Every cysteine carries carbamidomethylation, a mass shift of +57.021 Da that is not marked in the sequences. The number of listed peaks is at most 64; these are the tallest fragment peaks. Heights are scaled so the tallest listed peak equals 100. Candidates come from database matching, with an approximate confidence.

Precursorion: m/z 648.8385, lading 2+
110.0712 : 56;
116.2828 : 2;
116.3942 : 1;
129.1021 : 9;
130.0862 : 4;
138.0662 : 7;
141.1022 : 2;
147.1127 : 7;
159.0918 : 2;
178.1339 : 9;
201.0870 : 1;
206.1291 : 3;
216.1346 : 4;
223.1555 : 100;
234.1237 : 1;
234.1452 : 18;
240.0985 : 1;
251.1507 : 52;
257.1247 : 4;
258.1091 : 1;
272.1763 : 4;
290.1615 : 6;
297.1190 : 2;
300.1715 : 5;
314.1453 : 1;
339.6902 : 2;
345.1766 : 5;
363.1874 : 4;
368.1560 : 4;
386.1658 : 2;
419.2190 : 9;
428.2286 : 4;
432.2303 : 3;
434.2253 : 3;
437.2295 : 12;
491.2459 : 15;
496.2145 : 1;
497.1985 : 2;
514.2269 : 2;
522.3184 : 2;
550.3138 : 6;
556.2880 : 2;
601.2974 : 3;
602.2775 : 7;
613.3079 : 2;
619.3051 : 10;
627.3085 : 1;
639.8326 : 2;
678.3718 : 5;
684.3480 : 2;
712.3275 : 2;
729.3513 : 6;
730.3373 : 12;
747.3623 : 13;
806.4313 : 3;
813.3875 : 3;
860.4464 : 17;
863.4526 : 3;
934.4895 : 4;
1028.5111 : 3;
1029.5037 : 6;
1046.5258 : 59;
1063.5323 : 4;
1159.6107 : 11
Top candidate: HIWIQQGAESK (confident)
Modified residues: none
Chemical formula: C58H89N17O17
Calculated monoisotopic mass: 1295.6622 Da
Precursor mass error: +0.2 ppm
Cleavages seen: 10 of 10
Protein match: CoA-binding protein (GQ588_12355, A0A857DNH2)
Position in protein: 92-102
Peak assignments: 223.1555: a2, 1046.5258: y9, 110.0712: H immonium, 251.1507: b2, 234.1452: y2, 860.4464: y8, 491.2459: y5, 747.3623: y7, 437.2295: b3, 730.3373: y7-NH3, 1159.6107: y10, 619.3051: y6, 129.1021: y1-H2O, 419.2190: b3-H2O, 147.1127: y1, 602.2775: y6-NH3, 550.3138: b4, 1029.5037: y9-NH3, 729.3513: y7-H2O, 345.1766: y3-H2O, 300.1715: internal IW, 678.3718: b5, 272.1763: internal IW-CO, 428.2286: internal WIQ, 130.0862: y1-NH3, 934.4895: b8, 1063.5323: b9, 363.1874: y3, 257.1247: internal QQ, 216.1346: y2-H2O, 1028.5111: y9-H2O, 432.2303: b7^2, 601.2974: y6-H2O, 434.2253: y4, 863.4526: b7, 806.4313: b6, 556.2880: internal WIQQ, 386.1658: internal QGAE, 159.0918: W immonium, 639.8326: precursor-H2O^2, 522.3184: a4, 339.6902: b5^2, 240.0985: internal GAE-H2O, 201.0870: internal AE, 314.1453: internal QQG, 258.1091: internal GAE

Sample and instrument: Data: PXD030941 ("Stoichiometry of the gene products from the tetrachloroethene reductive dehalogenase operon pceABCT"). The analysed material came from Dehalobacter restrictus. The protease here was trypsin. Acquisition: HCD on Orbitrap Exploris 480.